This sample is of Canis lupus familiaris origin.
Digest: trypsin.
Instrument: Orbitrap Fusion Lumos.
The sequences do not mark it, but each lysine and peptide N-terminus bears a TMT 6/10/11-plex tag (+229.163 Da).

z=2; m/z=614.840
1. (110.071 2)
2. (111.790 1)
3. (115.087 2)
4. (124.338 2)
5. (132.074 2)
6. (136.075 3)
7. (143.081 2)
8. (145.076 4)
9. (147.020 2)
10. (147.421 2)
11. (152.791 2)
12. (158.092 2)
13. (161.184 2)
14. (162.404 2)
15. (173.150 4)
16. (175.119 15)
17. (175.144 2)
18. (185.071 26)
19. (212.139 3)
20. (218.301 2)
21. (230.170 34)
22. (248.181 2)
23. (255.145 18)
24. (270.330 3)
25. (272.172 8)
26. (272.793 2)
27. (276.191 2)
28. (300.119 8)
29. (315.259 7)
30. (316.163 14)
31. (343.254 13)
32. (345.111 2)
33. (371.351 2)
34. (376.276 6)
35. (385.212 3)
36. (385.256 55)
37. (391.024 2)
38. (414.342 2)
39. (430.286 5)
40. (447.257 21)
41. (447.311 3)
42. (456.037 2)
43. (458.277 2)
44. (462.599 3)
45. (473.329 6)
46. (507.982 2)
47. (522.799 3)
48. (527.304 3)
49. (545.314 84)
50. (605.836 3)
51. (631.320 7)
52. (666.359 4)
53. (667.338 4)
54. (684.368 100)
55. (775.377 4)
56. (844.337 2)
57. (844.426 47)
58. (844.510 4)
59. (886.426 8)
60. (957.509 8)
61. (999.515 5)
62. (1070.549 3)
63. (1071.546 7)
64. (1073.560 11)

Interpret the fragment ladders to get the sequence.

The uncharged mass of the precursor at m/z 614.840 (2+) is 1227.665 Da.

For the y series, read from the C-terminus and start from water plus a proton (19.018):
y1 175.119: +156.101 = R
y2 272.172: +97.053 = P
y3 385.256: +113.084 = L/I
y ion 684.368: +299.112 = a gap, not read here
y ion 886.426: +202.058 = a gap that fits A + M, or C + V, or D + S (order open)
Gap from the last y ion to MH+: 342.25 = L/I with the terminal +229.16

The b ions, taken from the N-terminus, build up from a proton (1.007):
b1 343.254: +342.247 = L/I with the terminal +229.16
b2 430.286: +87.032 = S
b3 545.314: +115.028 = D
b ion 844.426: +299.112 = a gap, not read here
b ion 957.509: +113.083 = L/I
Difference between MH+ less water and the last b ion: 253.15 = a gap that fits P + R (order open)

These steps get as far as LSD[gap 299.112]LPR, leaving the gaps open. L stands for leucine or isoleucine, which have the same mass.

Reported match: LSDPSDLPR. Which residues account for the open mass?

299.112: PSD, 299.112 by calculation
Whole peptide: calculated 1227.666 Da, measured 1227.665.

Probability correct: 99%
Ions assigned: 175.119: y1+, 272.172: y2+, 385.256: y3+, 684.368: y6+, 886.426: y8+, 343.254: b1+, 430.286: b2+, 545.314: b3+, 844.426: b6+, 957.509: b7+, 158.092: y1-NH3+, 255.145: y2-NH3+, 666.359: y6-H2O+, 667.338: y6-NH3+, 527.304: b3-H2O+, 315.259: a1+, 605.836: precursor-H2O++, 300.119: int SDP, 230.170: cleaved tag